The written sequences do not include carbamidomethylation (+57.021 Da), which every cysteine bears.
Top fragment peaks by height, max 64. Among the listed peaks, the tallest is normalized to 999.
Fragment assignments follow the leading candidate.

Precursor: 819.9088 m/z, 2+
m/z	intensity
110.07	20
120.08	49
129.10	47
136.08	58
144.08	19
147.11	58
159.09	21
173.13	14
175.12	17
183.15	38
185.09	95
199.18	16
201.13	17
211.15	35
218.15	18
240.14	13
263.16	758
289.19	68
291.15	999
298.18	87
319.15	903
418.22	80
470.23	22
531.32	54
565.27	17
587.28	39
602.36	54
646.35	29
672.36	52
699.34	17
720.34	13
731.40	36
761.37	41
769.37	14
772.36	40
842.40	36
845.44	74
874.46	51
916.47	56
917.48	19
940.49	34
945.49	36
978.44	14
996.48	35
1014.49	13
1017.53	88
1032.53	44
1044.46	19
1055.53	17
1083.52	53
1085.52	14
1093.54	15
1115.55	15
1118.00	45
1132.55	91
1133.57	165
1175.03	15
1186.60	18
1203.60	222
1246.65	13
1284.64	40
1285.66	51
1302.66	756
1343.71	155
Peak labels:
mz,ion
147.11,y1
218.15,y2
289.19,y3
531.32,y5
602.36,y6
731.40,y7
845.44,y8
1017.53,y10
1132.55,y11
1203.60,y12
1302.66,y13
129.10,y1-H2O
201.13,y2-NH3
319.15,b2-H2O
120.08,imm F
Top candidate: [Acetyl]-FFVADTANEALEAAK
Probability: 99%
Other candidates: none
Mods: acetylation on the N-terminus; Precursor mass error: +5.7 ppm; Taxon: Homo sapiens; Precursor neutral mass: 1637.803 Da; Order taken from the database: F1-F2, T6-A7, L11-E12

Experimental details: The analysed material came from Homo sapiens. Enzyme: trypsin. The fragmentation method was HCD.